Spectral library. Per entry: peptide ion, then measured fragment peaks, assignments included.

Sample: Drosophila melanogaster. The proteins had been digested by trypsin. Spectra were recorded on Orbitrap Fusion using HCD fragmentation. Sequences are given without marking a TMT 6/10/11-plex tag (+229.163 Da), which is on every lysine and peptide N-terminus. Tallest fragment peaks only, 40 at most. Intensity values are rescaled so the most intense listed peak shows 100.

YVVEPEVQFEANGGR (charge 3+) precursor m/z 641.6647
120.081 (10)(imm. F)  158.092 (8)(y1-NH3)  159.092 (6)  175.119 (12)(y1)  199.108 (14)(internal EP-CO)  227.103 (28)(internal EP)  228.134 (6)(internal VQ)  230.170 (22)(cleaved tag)  231.113 (6)  277.118 (5)(internal FE)
289.162 (6)(y3)  345.224 (6)  365.238 (7)(a1)  376.275 (10)  386.178 (7)(y4-NH3)  393.233 (27)(b1)  403.204 (10)(y4)  464.307 (9)(a2)  474.242 (32)(y5)  489.250 (5)
492.302 (50)(b2)  563.376 (5)(a3)  587.351 (5)  591.370 (47)(b3)  603.284 (29)(y6)  618.293 (11)  688.398 (9)  692.418 (12)(a4)  720.413 (100)(b4)  732.337 (5)(y7-H2O)
750.353 (49)(y7)  789.358 (9)  817.465 (5)(b5)  860.399 (8)(y8-H2O)  861.386 (14)(y8-NH3)  875.481 (5)  878.411 (25)(y8)  918.514 (9)(a6)  946.508 (39)(b6)  977.480 (11)(y9)
Est. probability: 99%

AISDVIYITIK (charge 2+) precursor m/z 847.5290
120.081 (11)  136.076 (18)(imm. Y)  148.060 (9)  185.092 (10)  213.087 (26)  230.170 (100)(cleaved tag)  248.180 (54)  273.212 (18)(a1)  284.123 (13)  301.207 (41)(b1)
376.275 (71)(y1)  414.291 (19)(b2)  431.176 (8)  433.296 (8)  447.312 (15)  489.359 (21)(y2)  518.349 (8)  547.340 (9)  590.406 (27)(y3)  616.349 (75)(b4)
656.345 (12)  703.489 (14)(y4)  710.402 (10)  715.417 (34)(b5)  752.485 (9)  759.444 (22)  803.411 (8)  816.484 (28)  828.502 (37)(b6)  866.494 (13)
866.553 (17)(y5)  870.816 (8)  871.150 (11)  871.484 (9)  899.511 (8)  979.638 (10)(y6)  991.565 (25)(b7)  1078.704 (7)(y7)  1079.709 (8)(y7 M+1)  1104.647 (11)(b8)
Est. probability: 99%

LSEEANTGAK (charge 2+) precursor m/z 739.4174
175.119 (5)  176.160 (6)  188.159 (7)  230.170 (100)(cleaved tag)  248.180 (8)  273.212 (5)  315.259 (19)(a1)  317.202 (6)  343.254 (20)(b1)  376.275 (27)(y1)
430.286 (11)(b2)  447.312 (8)(y2)  504.333 (18)(y3)  531.333 (7)(a3)  559.328 (15)(b3)  605.381 (15)(y4)  660.376 (9)(a4)  688.370 (25)(b4)  719.424 (14)(y5)  730.411 (6)(precursor-H2O++)
730.906 (7)(precursor-NH3++)  759.407 (11)(b5)  790.461 (16)(y6)  873.451 (14)(b6)  919.504 (9)(y7)  974.499 (6)(b7)  1029.542 (5)  1030.043 (9)  1031.046 (12)  1031.523 (6)(b8)
1048.543 (6)(y8)  1102.557 (7)(b9)  1135.577 (19)(y9)  1248.663 (6)  1302.682 (6)  1303.679 (6)  1305.685 (5)  1319.698 (13)  1320.698 (29)  1322.705 (20)
Est. probability: 99%

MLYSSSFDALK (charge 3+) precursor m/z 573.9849
120.081 (56)(imm. F)  136.076 (16)(imm. Y)  157.061 (3)(internal SS-H2O)  157.134 (2)  159.076 (3)  175.071 (2)(internal SS)  207.113 (13)(internal SF-CO)  226.082 (3)  230.170 (26)(cleaved tag)  235.108 (8)(internal SF)
248.181 (2)  263.102 (13)(internal FD)  333.215 (5)(a1)  350.134 (7)(internal SFD)  361.210 (22)(b1)  362.698 (4)  376.275 (100)(y1)  388.204 (3)  446.300 (5)(a2)  474.294 (48)(b2)
489.359 (60)(y2)  560.397 (38)(y3)  609.363 (6)(a3)  637.358 (40)(b3)  657.413 (3)(y4-H2O)  675.424 (34)(y4)  696.395 (4)(a4)  706.379 (10)(b4-H2O)  724.390 (26)(b4)  783.427 (5)(a5)
789.383 (3)  793.411 (19)(b5-H2O)  811.422 (17)(b5)  822.493 (5)(y5)  862.433 (5)  870.459 (6)(a6)  880.444 (23)(b6-H2O)  898.454 (15)(b6)  1160.549 (6)(b8)  1161.552 (10)
Est. probability: 99%